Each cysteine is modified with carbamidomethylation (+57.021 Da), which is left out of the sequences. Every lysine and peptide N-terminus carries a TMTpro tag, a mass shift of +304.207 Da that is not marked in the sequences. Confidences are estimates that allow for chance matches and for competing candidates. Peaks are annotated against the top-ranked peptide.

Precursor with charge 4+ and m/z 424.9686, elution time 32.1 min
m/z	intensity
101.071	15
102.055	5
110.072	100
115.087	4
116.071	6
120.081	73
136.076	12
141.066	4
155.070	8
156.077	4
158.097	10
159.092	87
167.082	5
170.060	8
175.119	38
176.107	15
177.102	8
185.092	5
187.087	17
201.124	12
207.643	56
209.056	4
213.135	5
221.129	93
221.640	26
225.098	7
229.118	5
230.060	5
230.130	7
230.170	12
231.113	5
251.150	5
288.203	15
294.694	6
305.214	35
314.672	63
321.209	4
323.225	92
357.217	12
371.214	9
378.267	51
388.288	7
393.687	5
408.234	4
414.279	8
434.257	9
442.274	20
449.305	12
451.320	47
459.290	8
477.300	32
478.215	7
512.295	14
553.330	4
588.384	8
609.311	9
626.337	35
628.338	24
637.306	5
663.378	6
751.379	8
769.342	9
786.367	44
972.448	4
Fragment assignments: imm(H) at 110.07, imm(F) at 120.08, imm(W) at 159.09, y1 at 175.12, y3++ at 213.14, y2 at 288.20, tag ion at 305.21, a1 at 378.27, y6++ at 393.69, y3-NH3 at 408.23, y7-NH3++ at 478.22, y4 at 512.30, b2 at 553.33, y5-NH3 at 609.31, y5 at 626.34, y6-NH3 at 769.34, y6 at 786.37, y7 at 972.45
Proposed peptides: {"TFTAWCNSHLR": "high, 99%"}
Modified residues: only the fixed ones
Calculated monoisotopic mass: 1695.8476 Da
Mass error: -1.4 ppm
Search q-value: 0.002
Measured neutral mass: 1695.845 Da
Residues the ladder does not order: T1-F2, T3-A4

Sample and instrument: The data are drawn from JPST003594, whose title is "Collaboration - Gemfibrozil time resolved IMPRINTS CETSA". Organism: Homo sapiens. Time-resolved IMPRINTS-CETSA (thermal shift proteomics) study of PC3 prostate cancer cells treated with 1 mM gemfibrozil, to find proteins whose thermal stability changes over time after treatment. DMSO control and four treatment times (30 min, 2 h, 6 h, 12 h) in three biological replicates were TMT16-multiplexed per heating temperature and fractionated before LC-MS. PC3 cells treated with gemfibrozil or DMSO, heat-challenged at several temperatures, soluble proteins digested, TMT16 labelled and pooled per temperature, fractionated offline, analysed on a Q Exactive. Recorded for this sample: strain: PC3; fraction: 17. The digest was prepared with trypsin. Instrument: Q Exactive, HCD.